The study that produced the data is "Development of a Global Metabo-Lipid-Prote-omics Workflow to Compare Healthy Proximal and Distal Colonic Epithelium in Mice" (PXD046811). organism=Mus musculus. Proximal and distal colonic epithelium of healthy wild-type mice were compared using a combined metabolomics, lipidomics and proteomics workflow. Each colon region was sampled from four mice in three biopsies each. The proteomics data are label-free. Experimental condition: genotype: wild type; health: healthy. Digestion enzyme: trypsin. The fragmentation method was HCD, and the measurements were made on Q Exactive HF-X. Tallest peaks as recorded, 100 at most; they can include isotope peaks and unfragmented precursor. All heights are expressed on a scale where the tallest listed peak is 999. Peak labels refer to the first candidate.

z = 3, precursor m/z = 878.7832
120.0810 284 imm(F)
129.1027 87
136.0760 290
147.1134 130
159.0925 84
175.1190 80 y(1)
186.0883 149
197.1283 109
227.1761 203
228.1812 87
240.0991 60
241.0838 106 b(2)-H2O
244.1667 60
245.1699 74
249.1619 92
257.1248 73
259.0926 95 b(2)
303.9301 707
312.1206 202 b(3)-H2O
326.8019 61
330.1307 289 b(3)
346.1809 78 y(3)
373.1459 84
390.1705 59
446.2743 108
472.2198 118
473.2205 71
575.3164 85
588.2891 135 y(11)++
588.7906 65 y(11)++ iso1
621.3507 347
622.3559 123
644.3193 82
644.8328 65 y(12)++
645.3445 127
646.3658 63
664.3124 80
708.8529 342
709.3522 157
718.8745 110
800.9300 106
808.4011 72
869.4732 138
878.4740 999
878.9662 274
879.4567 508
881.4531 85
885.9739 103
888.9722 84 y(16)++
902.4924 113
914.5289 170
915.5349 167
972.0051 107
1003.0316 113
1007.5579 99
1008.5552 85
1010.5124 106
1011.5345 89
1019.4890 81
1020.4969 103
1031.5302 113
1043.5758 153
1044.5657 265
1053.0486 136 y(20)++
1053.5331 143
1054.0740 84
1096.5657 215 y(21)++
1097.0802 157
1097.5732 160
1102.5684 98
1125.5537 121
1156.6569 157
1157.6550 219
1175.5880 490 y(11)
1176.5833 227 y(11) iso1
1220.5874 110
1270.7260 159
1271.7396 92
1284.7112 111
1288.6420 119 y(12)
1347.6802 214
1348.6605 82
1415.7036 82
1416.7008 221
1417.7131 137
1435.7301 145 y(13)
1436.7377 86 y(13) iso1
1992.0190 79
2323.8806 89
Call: EEALSTGGLDLIFLPGLGFDKDGNR
Reliability: 90%
Other candidates: none in contention
Modified residues: none | Monoisotopic mass: 2633.3337 Da | Precursor error: -2.2 ppm | Explained intensity: 21% | Order not fixed by the main ion series: T6-L9, D10-I12, P15-D22, G23-N24